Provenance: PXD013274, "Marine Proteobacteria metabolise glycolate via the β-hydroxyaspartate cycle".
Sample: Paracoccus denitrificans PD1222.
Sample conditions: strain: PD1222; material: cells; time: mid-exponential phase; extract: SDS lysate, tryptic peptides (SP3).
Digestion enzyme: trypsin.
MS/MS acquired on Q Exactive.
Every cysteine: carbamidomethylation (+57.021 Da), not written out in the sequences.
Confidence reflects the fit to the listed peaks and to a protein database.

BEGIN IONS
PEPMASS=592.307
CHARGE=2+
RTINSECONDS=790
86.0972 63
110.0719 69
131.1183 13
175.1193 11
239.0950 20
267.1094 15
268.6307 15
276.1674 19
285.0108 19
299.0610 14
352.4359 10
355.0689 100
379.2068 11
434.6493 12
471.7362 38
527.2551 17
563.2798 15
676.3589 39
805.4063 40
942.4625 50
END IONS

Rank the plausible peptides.
IQHELGTETR
Reliability: almost certain, 99%

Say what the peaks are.
imm L/I (86.0972); imm H (110.0719); y1 (175.1193); internal HE (267.1094); y2 (276.1674); b3 (379.2068); y8++ (471.7362); y9-NH3++ (527.2551); y5 (563.2798); y6 (676.3589); y7 (805.4063); y8 (942.4625)

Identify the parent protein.
Peptidase M23B (Pden_4473, A1BAJ3), residues 423 to 432.